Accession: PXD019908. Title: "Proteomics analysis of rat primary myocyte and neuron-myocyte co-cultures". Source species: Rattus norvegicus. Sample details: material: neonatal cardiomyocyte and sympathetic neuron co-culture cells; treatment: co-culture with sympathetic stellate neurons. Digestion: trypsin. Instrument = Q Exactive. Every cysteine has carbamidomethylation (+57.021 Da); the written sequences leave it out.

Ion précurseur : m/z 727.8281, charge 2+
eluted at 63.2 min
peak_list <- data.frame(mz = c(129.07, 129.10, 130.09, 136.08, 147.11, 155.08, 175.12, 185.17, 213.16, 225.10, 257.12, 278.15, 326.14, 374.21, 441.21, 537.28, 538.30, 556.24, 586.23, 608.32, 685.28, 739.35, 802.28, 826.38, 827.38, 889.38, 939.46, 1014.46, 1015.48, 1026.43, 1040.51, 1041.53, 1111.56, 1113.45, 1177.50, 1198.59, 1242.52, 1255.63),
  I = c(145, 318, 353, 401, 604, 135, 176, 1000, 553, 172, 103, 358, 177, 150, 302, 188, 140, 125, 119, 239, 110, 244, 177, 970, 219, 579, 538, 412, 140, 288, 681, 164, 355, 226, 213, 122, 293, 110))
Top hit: LVESHGFEDYMK
Estimated confidence: good
Mods: none | Molecular formula: C65H95N15O21S | Calculated monoisotopic mass: 1453.6548 Da | Share of listed intensity explained: 54% | Bond coverage: 9 of 11 | Protein match: Fatty acid-binding protein 5 (Fabp5, P55053) | Location: 13-24 | Protein's organism: Rattus norvegicus | Order taken from the database: L1-V2, G6-F7
Fragment matches: y(1) +K at 147.11, y(2) +M at 278.15, y(3) +Y at 441.21, y(4) +D at 556.24, y(5) +E at 685.28, y(7) +GF at 889.38, y(8) +H at 1026.43, y(9) +S at 1113.45, y(10) +E at 1242.52, b(2) +LV at 213.16, b(9) at 1014.46, b(10) +Y at 1177.50, y(1)-H2O at 129.10, y(1)-NH3 at 130.09, a(2) at 185.17, int SH at 225.10, immonium Y at 136.08
Probable co-eluting peptide: AGAGSATLSMAYAGAR, charge 2, m/z 727.86; its peaks: b(2) at 129.07, y(1) at 175.12, b(4) at 257.12, y(4) at 374.21, y(5) at 537.28, y(6) at 608.32, y(7) at 739.35, y(8) at 826.38, y(9) at 939.46, y(10) at 1040.51, y(11) at 1111.56